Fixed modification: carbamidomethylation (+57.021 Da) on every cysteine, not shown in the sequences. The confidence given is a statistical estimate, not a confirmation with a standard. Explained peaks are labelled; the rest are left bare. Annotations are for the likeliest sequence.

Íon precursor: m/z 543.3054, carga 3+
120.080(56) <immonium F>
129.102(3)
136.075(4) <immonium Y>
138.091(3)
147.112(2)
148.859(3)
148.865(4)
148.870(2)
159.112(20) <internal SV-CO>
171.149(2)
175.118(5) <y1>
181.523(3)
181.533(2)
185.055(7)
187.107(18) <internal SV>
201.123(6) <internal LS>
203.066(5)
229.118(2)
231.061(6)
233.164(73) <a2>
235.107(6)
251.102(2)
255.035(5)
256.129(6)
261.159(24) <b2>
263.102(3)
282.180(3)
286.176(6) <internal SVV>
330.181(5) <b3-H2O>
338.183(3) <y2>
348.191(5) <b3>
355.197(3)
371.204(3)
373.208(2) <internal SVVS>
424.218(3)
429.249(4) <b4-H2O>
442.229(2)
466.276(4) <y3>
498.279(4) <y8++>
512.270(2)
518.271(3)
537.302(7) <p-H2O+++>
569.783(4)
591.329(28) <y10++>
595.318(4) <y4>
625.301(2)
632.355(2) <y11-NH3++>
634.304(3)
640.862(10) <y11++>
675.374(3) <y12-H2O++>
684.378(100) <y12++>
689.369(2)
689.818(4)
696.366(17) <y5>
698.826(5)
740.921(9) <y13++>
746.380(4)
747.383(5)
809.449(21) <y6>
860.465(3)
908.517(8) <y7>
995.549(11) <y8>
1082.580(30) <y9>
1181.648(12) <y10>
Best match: FLSVVSSVLTEKYR
Confidence in the match: confident
Modifications: none | Mass error: -2.3 ppm | Explained intensity: 81% | Bond coverage: 13 of 13 | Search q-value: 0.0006 | Source protein: Hemoglobin subunit zeta (HBZ, P02008) | Taxon: Homo sapiens | Neutral mass: 1626.894 Da

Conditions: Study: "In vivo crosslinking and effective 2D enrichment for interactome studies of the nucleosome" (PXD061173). Derived from Homo sapiens. Experimental condition: strain: K562; material: whole cells; treatment: in vivo crosslinking with DSBSO; dose: 2 mM DSBSO; extract: DBCO bead affinity enrichment of crosslinked peptides, size exclusion fractionation; fraction: SEC fraction 10. Protein digestion was performed with trypsin. The fragmentation method was HCD, and the measurements were made on Orbitrap Eclipse.